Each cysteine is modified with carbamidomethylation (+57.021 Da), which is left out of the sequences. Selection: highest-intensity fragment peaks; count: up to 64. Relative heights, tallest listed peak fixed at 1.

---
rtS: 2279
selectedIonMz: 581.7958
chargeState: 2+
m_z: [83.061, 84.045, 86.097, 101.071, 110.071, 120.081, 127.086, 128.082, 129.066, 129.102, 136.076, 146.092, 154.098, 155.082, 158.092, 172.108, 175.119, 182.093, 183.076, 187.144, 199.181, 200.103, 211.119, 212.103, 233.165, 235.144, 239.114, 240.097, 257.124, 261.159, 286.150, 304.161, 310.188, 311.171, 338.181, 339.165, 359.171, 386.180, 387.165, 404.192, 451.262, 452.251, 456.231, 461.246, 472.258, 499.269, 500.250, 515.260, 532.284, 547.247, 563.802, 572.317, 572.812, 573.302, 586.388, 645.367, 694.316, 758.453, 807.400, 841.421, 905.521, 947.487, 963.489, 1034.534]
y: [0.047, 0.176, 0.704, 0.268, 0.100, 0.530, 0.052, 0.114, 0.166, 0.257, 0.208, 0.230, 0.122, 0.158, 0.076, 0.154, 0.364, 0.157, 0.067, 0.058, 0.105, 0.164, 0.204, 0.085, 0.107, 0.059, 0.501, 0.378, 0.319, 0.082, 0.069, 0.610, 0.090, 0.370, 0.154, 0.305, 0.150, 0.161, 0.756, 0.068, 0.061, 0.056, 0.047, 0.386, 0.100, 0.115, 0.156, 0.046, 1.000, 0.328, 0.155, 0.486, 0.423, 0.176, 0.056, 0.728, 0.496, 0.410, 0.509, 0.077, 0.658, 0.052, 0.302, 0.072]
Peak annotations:
- y1 +R, 175.119
- y2 +E, 304.161
- y5 +GAD, 547.247
- y6 +F, 694.316
- y7 +L, 807.400
- y9 +GV, 963.489
- y10 +A, 1034.534
- b2 +QA, 200.103
- b3 +G, 257.124
- y1-NH3, 158.092
- y2-H2O, 286.150
- b2-H2O, 182.093
- b2-NH3, 183.076
- b3-H2O, 239.114
- b3-NH3, 240.097
- b4-H2O, 338.181
- b4-NH3, 339.165
- b5-H2O, 451.262
- b5-NH3, 452.251
- b9-H2O, 841.421
- a1, 101.071
- a2, 172.108
- AG internal, 129.066
- LF-CO internal, 233.165
- LF internal, 261.159
- E-H2O immonium, 84.045
- L/I immonium, 86.097
- F immonium, 120.081
Peptide call: QAGVLFGADER (99%)
PTMs: none
Formula: C50H79N15O17
Bonds covered: 8 of 10
Source protein: Neutral metalloproteinase (FRAAL4610, Q0RGY3)
Position in protein: 344-354
Protein's organism: Frankia alni
Neutral mass: 1161.577 Da

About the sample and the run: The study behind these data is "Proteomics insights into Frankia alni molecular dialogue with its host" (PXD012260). The material is from Frankia alni ACN14a. Digestion: trypsin. Instrument: Q Exactive.